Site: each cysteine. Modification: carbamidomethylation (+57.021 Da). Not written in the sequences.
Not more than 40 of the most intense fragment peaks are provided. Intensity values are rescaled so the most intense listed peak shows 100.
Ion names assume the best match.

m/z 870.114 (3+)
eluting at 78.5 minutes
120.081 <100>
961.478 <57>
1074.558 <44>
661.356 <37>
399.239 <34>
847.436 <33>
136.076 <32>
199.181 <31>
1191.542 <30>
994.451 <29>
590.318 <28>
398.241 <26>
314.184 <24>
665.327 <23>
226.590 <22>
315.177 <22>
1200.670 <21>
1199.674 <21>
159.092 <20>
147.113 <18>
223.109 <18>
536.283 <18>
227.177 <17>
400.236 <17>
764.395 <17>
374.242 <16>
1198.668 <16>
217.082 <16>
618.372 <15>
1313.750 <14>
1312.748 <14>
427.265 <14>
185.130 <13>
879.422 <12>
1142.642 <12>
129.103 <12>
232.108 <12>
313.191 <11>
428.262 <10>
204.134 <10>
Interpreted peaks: 147.113 [y1] | 374.242 [y3] | 590.318 [y5] | 661.356 [y6] | 847.436 [y7] | 961.478 [y8] | 1074.558 [y9] | 227.177 [b2] | 129.103 [y1-H2O] | 199.181 [a2] | 536.283 [int PPGGQV] | 159.092 [imm W]
Proposed sequence: LLPPGGQVEVDDAGSVINWASENLK (confidence 90%)
Calculated mass: 2607.3180 Da
Share of listed intensity explained: 35%
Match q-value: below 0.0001
Order not shown by the fragments: P3-V16, S21-E22, N23-L24

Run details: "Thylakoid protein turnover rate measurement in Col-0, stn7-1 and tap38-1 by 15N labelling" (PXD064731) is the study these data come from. The analysed material came from Arabidopsis thaliana. Cleaved with trypsin. Fragmentation by HCD; spectra measured on Orbitrap Exploris 240.